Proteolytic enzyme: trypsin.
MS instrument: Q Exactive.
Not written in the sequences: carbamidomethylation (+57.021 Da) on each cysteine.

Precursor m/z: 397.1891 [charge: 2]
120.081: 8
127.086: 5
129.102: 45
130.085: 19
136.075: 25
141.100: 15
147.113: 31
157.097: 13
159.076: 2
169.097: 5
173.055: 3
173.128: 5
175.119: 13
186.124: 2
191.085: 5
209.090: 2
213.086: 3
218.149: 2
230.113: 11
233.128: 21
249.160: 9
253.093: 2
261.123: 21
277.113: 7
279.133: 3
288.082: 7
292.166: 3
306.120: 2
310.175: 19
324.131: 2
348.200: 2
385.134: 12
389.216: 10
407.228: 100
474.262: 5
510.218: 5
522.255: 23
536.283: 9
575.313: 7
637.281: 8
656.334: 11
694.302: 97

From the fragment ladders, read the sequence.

The 2+ precursor ion, m/z 397.1891, has neutral mass 792.364 Da.

From a start of water plus a proton (19.018), the y ions read from the C-terminal end:
y1 147.113: +128.095 = K
y2 310.175: +163.062 = Y
y3 407.228: +97.053 = P
y4 522.255: +115.027 = D
y5 637.281: +115.026 = D
y6 694.302: +57.021 = G
Beyond the last y ion, up to the whole peptide (MH+): 99.07 = V

It matches VGDDPYK, which is 792.365 Da by calculation.

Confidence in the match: confident, 99%
Ion assignments: 147.113 y1 | 310.175 y2 | 407.228 y3 | 522.255 y4 | 637.281 y5 | 694.302 y6 | 157.097 b2 | 130.085 y1-NH3 | 292.166 y2-H2O | 389.216 y3-H2O | 129.102 a2 | 173.055 int. GD | 213.086 int. DP | 233.128 int. PY-CO | 261.123 int. PY | 288.082 int. GDD | 385.134 int. GDDP | 136.075 immonium Y